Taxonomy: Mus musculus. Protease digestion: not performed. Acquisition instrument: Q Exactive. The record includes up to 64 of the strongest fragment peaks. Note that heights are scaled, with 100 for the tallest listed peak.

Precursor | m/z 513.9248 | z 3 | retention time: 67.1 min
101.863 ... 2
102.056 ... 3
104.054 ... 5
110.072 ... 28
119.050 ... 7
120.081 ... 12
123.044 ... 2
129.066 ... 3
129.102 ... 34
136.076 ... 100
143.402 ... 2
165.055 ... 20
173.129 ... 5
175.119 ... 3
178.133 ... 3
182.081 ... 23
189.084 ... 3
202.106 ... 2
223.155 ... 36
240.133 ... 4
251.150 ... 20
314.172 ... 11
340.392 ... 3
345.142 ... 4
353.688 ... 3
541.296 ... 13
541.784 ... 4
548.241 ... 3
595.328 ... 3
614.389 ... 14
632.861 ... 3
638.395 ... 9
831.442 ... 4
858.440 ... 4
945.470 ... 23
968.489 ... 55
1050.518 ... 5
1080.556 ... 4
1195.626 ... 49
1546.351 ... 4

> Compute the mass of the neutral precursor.
The expression (m/z − 1.00728) × 3 evaluates to 1538.753 Da.

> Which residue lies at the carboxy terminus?
Y, tyrosine.

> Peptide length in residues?
It contains 12 residues.

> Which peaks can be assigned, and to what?
H immonium	110.072
Y immonium	136.076
y1	182.081
a2	223.155
b2	251.150
y2	345.142
b6++	353.688
b9++	541.296
b8	968.489
b10	1195.626

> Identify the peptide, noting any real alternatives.
HISPDRVYINYY - 99%

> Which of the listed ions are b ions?
b2, b6, b8, b9 and b10.